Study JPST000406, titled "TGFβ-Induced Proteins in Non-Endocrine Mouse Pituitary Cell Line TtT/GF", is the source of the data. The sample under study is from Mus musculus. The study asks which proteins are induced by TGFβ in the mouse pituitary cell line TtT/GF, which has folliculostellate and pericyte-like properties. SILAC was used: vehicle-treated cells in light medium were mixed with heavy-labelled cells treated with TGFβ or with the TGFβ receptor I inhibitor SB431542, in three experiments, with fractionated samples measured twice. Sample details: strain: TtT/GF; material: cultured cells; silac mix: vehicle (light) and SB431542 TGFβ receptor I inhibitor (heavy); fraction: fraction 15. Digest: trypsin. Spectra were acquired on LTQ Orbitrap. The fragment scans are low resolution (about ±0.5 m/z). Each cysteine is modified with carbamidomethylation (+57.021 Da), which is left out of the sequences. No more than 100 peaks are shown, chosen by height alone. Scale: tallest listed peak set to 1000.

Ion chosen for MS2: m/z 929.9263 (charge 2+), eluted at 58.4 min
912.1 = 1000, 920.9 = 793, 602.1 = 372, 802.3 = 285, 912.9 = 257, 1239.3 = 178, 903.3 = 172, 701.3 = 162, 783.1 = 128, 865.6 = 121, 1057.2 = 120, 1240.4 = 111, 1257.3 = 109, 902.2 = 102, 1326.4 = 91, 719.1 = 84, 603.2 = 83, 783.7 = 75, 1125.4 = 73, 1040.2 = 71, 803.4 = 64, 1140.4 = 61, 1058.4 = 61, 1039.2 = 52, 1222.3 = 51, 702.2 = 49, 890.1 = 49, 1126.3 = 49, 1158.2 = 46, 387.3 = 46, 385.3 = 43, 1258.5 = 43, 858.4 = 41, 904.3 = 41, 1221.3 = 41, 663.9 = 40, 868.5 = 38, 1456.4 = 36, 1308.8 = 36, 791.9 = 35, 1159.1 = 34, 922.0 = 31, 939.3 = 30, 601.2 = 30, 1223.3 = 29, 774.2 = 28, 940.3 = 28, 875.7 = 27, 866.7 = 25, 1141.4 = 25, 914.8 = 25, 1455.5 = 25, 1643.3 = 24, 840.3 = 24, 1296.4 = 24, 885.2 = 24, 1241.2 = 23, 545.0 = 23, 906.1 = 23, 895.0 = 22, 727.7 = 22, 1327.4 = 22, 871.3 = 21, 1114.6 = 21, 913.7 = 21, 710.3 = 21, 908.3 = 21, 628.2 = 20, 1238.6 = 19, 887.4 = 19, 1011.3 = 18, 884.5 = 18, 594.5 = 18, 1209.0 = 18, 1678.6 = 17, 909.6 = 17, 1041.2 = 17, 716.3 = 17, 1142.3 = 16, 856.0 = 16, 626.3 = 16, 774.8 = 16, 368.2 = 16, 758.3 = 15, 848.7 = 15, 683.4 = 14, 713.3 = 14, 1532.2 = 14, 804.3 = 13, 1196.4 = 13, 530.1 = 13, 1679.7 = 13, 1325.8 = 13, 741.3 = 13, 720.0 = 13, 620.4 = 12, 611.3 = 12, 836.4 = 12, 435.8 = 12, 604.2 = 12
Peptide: EFQQSNWHTVGCGFR[Label:13C(6)] - 99%
Modified residues: a heavy SILAC label on R15 | Molecular formula: C75[13C]6H113N25O24S | Monoisotopic mass: 1857.8312 Da | Mass error: +3.7 ppm | Intensity explained: 53% | Source protein: Methionine adenosyltransferase 2 subunit beta (Mat2b, Q99LB6) | Position in protein: 47-61 | Species: Mus musculus | Observed mass: 1857.838 Da
Fragment matches:
545.0,y4
602.1,y5
701.3,y6
702.2,y6 M+1
719.1,y12-H2O^2+ or y12-NH3^2+
727.7,y12^2+
791.9,y13^2+
802.3,y7
803.4,y7 M+1
865.6,y14^2+
902.2,b7-H2O
903.3,b7-NH3
904.3,b7-NH3 M+1
920.9,parent-H2O^2+
939.3,y8
1039.2,b8-H2O
1040.2,b8-NH3
1041.2,b8-NH3 M+1
1057.2,b8
1125.4,y9
1126.3,y9 M+1
1140.4,b9-H2O
1158.2,b9
1159.1,b9 M+1
1221.3,y10-H2O
1239.3,y10 or b10-H2O
1257.3,b10
1258.5,b10 M+1
1296.4,b11-H2O
1326.4,y11
1327.4,y11 M+1
1456.4,b12-H2O